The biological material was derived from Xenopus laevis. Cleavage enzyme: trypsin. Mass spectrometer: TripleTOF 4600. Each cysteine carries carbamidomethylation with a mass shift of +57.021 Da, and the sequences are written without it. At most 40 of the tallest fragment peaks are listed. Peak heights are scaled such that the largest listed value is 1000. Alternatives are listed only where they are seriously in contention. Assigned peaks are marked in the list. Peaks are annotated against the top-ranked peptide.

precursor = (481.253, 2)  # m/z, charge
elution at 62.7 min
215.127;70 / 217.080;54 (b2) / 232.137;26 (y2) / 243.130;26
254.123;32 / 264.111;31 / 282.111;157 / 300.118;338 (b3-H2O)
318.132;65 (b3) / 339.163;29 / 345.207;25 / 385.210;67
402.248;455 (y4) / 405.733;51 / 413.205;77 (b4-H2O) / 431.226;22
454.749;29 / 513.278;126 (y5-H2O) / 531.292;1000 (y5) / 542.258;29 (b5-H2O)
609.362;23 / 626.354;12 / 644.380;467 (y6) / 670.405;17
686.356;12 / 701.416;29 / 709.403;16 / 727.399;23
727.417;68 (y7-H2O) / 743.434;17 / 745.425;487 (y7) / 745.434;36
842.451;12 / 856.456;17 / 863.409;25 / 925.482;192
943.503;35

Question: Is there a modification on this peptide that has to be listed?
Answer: Negative.

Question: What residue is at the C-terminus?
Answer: It is arginine (R).

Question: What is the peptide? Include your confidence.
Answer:
1. DTTIEGLGR | 99%